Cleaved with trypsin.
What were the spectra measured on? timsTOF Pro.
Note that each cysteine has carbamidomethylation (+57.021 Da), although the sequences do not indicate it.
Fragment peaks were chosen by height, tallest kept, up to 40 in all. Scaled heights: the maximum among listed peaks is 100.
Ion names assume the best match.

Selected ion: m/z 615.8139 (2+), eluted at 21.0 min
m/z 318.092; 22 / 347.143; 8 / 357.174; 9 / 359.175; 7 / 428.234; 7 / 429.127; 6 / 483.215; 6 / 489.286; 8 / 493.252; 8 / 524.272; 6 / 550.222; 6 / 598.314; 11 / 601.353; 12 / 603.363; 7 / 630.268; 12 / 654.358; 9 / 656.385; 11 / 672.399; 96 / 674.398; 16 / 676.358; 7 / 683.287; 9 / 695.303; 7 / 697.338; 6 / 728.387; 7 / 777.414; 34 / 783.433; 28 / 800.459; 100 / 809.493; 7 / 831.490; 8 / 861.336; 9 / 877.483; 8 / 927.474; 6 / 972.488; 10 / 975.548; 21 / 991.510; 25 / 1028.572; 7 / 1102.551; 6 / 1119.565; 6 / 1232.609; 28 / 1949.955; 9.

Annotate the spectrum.
y6 (672.40), y7 +Q (800.46), y9 +DL (1028.57), b3 +SDD (318.09), b6 +LQA (630.27), b9 +LLA (927.47), y7-NH3 (783.43), int DLQ (357.17)

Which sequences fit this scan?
{"SDDLQALLAER": "high, 99%"}